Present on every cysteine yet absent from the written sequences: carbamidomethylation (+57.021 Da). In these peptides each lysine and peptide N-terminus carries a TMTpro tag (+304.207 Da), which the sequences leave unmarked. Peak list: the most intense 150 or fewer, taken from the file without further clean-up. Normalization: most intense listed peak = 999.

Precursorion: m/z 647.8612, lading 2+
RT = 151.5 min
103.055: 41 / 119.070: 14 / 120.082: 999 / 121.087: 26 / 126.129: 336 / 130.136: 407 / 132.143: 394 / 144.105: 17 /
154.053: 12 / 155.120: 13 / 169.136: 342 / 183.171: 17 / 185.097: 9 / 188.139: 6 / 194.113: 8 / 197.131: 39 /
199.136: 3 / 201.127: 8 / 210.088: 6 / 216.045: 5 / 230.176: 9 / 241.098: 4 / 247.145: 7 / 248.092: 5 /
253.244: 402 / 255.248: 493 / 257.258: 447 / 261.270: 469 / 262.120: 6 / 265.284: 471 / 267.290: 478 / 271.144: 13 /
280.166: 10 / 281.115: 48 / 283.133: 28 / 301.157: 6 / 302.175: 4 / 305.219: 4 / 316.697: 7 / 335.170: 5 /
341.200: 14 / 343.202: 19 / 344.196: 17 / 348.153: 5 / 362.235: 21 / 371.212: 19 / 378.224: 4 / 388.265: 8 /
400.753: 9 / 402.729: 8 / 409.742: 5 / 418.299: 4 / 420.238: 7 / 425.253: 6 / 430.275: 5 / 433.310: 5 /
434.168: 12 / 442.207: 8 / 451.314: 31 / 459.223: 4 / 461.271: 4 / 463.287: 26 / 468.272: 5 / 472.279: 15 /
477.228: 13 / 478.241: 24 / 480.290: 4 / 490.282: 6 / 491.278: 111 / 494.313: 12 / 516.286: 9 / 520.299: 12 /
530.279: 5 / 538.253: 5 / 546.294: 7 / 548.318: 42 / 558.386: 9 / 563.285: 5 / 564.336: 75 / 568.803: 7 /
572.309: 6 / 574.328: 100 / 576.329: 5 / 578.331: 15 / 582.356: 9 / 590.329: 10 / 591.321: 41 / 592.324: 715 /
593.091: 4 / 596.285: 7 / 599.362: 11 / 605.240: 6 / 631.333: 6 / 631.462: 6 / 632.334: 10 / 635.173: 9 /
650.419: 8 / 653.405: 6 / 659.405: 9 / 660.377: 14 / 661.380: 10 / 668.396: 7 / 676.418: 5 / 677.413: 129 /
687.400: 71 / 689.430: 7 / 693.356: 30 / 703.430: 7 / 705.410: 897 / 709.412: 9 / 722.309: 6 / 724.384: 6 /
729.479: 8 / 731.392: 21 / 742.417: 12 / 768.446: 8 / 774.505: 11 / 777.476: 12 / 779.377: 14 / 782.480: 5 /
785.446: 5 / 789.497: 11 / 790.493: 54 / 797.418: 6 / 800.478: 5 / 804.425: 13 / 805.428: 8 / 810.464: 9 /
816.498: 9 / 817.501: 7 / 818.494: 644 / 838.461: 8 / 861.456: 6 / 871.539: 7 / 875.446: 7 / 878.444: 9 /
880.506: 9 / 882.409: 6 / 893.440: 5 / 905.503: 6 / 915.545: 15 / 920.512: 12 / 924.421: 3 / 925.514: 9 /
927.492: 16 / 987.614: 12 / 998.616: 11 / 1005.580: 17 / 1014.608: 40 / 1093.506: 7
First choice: GETILPVFD [0.98]
Elemental formula: C54[13C]7H96N10[15N]2O18; Calculated mass: 1293.7141 Da; Share of listed intensity explained: 53%; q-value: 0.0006; Precursor neutral mass: 1293.708 Da; Termini: one end was not made by the enzyme
Identified fragments:
* 120.082 = immonium F
* 121.087 = immonium F M+1
* 126.129 = reporter ion
* 130.136 = reporter ion
* 132.143 = reporter ion
* 247.145 = int(VF)
* 281.115 = y2
* 344.196 = int(PVF)
* 362.235 = b1
* 459.223 = y4-H2O
* 463.287 = a2
* 477.228 = y4
* 491.278 = b2
* 564.336 = a3
* 572.309 = y5-H2O
* 592.324 = b3
* 677.413 = a4
* 687.400 = b4-H2O
* 705.410 = b4
* 790.493 = a5
* 800.478 = b5-H2O
* 818.494 = b5
* 915.545 = b6
* 1014.608 = b7

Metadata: Sample from Cricetulus griseus. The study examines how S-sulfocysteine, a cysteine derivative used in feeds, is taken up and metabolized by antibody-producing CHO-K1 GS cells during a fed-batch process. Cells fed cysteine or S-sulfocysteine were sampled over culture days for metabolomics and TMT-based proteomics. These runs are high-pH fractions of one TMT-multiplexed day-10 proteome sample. The sample: run type: fraction series; strain: CHO-K1 GS; material: cells; extract: tryptic peptides, high pH reversed-phase fraction; fraction: fraction 2. Digestion protease: trypsin. MS used: timsTOF Pro.